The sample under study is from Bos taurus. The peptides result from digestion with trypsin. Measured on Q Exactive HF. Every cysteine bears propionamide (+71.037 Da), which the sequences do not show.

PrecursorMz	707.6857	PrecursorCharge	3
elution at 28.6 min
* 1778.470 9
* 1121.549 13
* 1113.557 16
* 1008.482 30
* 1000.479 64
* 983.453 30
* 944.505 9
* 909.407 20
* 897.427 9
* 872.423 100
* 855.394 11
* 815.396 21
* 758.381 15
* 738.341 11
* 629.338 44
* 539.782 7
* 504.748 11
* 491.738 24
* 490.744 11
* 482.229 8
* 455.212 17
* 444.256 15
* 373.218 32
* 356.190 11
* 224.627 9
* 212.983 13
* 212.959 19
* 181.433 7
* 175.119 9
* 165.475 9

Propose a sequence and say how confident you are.
VKEAYM(ox)GNVLQGGEGQAPTR
P(correct): 99%

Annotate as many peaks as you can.
y1 (175.119), y3 (373.218), y4 (444.256), y6 (629.338), y7 (758.381), y8 (815.396), y9 (872.423), y10 (1000.479), y11 (1113.557), b6 (738.341), b8 (909.407), b8(2+) (455.212), b9 (1008.482), b9(2+) (504.748), b10 (1121.549), y3-17 (356.190), y9-17 (855.394), y10-17 (983.453), y10-18(2+) (491.738)

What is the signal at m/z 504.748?
Peak m/z 504.748 -> b9(2+): the first 9 residues (VKEAYMGNV), charge 2+.

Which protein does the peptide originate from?
Acetyl-CoA acetyltransferase, mitochondrial (ACAT1, Q29RZ0), residues 81 to 100.